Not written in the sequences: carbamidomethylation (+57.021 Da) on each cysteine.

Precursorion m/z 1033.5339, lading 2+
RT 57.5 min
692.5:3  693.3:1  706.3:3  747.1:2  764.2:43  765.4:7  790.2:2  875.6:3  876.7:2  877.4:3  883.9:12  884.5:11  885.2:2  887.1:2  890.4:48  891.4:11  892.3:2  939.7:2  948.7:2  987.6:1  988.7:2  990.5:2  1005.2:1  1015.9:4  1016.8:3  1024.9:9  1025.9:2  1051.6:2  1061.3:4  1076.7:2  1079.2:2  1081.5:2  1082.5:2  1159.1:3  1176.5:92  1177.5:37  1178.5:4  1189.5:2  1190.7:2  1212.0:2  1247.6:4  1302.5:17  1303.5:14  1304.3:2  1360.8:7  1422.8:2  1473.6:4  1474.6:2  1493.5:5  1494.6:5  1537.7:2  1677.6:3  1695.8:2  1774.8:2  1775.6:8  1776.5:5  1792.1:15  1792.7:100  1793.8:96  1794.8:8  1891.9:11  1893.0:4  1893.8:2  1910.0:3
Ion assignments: 706.3 -> y6+, 890.4 -> y8+, 1189.5 -> y11+, 1302.5 -> y12+, 764.2 -> b7+, 877.4 -> b8+, 1061.3 -> b10+, 1176.5 -> b11+, 1247.6 -> b12+, 1360.8 -> b13+, 1473.6 -> b14+, 1677.6 -> b16+, 1792.7 -> b17+, 1891.9 -> b18+, 1774.8 -> b17-H2O+, 1775.6 -> b17-NH3+, 765.4 -> b7+ 13C, 891.4 -> y8+ 13C, 1177.5 -> b11+ 13C, 1190.7 -> y11+ 13C, 1303.5 -> y12+ 13C, 1474.6 -> b14+ 13C, 1776.5 -> b17-NH3+ 13C, 1793.8 -> b17+ 13C, 1893.0 -> b18+ 13C
Rank 1: AVENVNDIIADAILGFDVR with a sodium ion in place of a proton (+21.982 Da) (unlocalised) (90%)
Protein match: Enolase (eno, A0A2T5IN80)
Protein positions: 67-85
Protein's organism: Trichococcus patagoniensis
Observed mass: 2065.053 Da

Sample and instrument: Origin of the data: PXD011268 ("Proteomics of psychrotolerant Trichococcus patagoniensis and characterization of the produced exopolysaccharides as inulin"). The sample analysed here came from Trichococcus patagoniensis. The sample: strain: DSM 18806T; material: cells; treatment: growth at 30 °C; extract: French press lysate, in-gel tryptic digest; fraction: gel slice b. The enzyme used for digestion was trypsin. MS/MS on LTQ Orbitrap, fragmentation by CID. Fragments were measured at unit resolution, so match them within 0.5 m/z.